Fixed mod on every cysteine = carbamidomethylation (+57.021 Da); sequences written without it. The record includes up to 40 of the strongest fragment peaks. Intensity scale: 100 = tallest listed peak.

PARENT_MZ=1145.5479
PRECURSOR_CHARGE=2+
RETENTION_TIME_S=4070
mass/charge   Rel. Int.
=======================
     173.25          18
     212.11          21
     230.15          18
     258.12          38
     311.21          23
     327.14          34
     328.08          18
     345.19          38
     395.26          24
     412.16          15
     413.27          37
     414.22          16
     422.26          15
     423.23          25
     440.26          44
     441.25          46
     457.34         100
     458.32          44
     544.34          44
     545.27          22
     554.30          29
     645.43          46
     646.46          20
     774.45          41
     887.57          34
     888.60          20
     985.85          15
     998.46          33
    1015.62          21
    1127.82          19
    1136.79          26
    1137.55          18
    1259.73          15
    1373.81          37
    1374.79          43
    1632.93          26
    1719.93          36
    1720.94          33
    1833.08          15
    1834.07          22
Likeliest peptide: QESILSCVNDEQLETSPNVK
Certainty: 0.99
Next best: none found
Mods: only the fixed ones
Theoretical neutral mass: 2289.0795 Da
Precursor error: +0.8 ppm
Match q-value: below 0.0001
Protein match: Uncharacterized protein (TGME49_253140, S8F7L6)
Position in protein: 317-336
Taxon: Toxoplasma gondii
Residues whose order the peaks leave open: Q1-E2, C7-V8, D10-E11, P17-K20
Annotation:
230.15	a2
258.12	b2
327.14	b3-H2O
345.19	b3
440.26	b4-H2O
441.25	b4-NH3
457.34	y4
544.34	y5
554.30	b5-NH3
645.43	y6
646.46	y6 isotope
774.45	y7
887.57	y8
888.60	y8 isotope
1015.62	y9
1136.79	prec-H2O^2
1259.73	y11
1373.81	y12
1632.93	y14
1719.93	y15
1720.94	y15 isotope
1833.08	y16
1834.07	b16

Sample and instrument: The sample analysed here came from Toxoplasma gondii. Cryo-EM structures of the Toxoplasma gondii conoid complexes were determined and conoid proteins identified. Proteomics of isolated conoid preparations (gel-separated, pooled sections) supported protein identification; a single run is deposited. For digestion, trypsin was used. These spectra were measured on Orbitrap Eclipse. Low-resolution MS/MS; allow 0.5 m/z on fragment masses.